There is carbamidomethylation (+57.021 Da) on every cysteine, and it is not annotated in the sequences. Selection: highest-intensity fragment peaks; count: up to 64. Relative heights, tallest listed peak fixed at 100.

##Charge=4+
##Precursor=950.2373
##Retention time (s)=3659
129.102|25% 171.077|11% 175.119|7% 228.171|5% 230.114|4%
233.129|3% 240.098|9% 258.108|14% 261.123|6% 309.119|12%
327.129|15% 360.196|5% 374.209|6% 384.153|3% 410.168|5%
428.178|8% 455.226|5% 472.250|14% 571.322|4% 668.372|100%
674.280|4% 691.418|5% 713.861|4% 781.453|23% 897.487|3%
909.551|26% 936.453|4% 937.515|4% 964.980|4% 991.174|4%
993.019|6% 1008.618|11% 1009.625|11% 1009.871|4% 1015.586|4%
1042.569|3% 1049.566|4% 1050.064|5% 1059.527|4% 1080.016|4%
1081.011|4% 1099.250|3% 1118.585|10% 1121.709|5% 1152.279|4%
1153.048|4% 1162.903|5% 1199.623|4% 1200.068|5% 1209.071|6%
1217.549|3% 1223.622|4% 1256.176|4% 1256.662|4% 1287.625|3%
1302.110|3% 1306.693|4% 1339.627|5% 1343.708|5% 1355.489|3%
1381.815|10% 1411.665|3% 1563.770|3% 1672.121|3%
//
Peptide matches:
* [Acetyl]-AGSSTGGGGVGETKVIYHLDEEETPYLVKIPVPAER - firm, 99%
Elemental formula: C168H265N43O57 | Mass error: +1.1 ppm | Intensity explained: 70% | Species: Homo sapiens | Measured neutral mass: 3796.920 Da
Peaks accounted for: b2+ 171.077; y1+ 175.119; internal KV 228.171; a3+ 230.114; internal PY-CO 233.129; b3-H2O+ 240.098; b3+ 258.108; internal PY 261.123; b4-H2O+ 327.129; internal PYL 374.209; b5-H2O+ 428.178; y4-NH3+ 455.226; y4+ 472.250; y5+ 571.322; y6+ 668.372; b9+ 674.280; y12++ 691.418; y7+ 781.453; y8+ 909.551; b20++ 964.980; y17++ 993.019; y9+ 1008.618; y9+ isotope 1009.625; y18++ 1049.566; y18++ isotope 1050.064; y30+++ 1099.250; y10+ 1121.709; y20++ 1199.623; b24-H2O++ 1200.068; b24++ 1209.071; y21++ 1256.176; b15+ 1287.625; y12+ 1381.815; b17+ 1563.770

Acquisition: organism=Homo sapiens. The digest was prepared with trypsin. Fragmentation = HCD.